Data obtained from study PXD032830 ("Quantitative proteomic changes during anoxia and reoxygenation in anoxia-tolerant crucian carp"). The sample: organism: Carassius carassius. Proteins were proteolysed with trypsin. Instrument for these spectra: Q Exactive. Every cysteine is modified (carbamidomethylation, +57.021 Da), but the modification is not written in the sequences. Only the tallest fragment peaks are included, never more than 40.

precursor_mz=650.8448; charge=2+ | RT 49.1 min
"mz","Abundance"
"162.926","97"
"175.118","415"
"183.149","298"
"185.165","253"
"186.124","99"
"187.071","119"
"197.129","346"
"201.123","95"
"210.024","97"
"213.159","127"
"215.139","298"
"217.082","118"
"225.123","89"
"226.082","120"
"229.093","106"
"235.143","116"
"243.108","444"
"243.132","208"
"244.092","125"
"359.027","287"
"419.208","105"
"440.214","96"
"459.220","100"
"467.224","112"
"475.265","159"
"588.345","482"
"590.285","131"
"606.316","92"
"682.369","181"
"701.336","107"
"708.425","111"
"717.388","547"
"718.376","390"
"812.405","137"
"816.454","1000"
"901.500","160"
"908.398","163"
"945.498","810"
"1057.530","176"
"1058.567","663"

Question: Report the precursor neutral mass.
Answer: Applying (m/z − 1.00728) × 2 yields 1299.675 Da.

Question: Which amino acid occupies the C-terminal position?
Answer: R = arginine.

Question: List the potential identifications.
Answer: {"GGQLEVEITQAR": "99%"}

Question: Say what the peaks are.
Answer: y1 +R 175.118 | y4 +TQA 475.265 | y5 +I 588.345 | y6 +E 717.388 | y7 +V 816.454 | y8 +E 945.498 | b3 +GGQ 243.108 | b3-NH3 226.082 | b5-H2O 467.224 | internal IT-H2O 197.129 | internal IT 215.139 | internal LE-H2O 225.123 | internal LE 243.132

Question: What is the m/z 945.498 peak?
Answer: Assignment for m/z 945.498: y8, i.e. the last 8 residues (EVEITQAR), charge 1+.

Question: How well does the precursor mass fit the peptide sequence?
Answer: The computed m/z is 650.8464; the error is therefore -2.5 ppm.

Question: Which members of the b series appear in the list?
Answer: b3.

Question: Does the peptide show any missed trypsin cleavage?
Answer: There are none.